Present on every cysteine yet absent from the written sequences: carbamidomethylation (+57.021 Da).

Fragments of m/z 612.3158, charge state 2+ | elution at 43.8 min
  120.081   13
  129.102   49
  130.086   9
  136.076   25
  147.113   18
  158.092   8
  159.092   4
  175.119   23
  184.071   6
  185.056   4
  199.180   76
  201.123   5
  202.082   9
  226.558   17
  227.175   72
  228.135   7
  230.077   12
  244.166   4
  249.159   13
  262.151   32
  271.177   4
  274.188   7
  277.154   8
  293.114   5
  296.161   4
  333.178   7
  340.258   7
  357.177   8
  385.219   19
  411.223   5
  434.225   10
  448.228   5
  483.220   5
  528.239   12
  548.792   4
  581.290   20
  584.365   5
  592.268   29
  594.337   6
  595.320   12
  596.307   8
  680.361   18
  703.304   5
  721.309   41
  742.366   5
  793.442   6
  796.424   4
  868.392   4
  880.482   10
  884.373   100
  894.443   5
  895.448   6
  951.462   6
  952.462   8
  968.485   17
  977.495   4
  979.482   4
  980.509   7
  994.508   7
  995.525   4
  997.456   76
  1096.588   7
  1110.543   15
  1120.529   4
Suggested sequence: ILIYESQDSR - 99%
Mods: none
Theoretical neutral mass: 1222.6194 Da
Share of listed intensity explained: 56%
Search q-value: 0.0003
Protein match: Rad50/SbcC-type AAA domain-containing protein (Ferpe_1483, H9UDF9)
Protein positions: 315-324
Species: Fervidobacterium pennivorans
Explained peaks:
- immonium Y, 136.076
- y1-NH3, 158.092
- y1, 175.119
- a2, 199.180
- b2, 227.175
- int. IY-CO, 249.159
- y2, 262.151
- int. IY, 277.154
- int. YE, 293.114
- b3, 340.258
- y5, 592.268
- y6-H2O, 703.304
- y6, 721.309
- y7, 884.373
- y8, 997.456
- y9, 1110.543

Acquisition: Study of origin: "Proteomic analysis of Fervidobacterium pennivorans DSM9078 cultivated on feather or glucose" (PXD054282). The sample under study is from Fervidobacterium pennivorans DSM 9078. Sample details: strain: DSM 9078; genome: CP003260. Proteolytic enzyme: trypsin. Analysis was carried out on Orbitrap Exploris 480.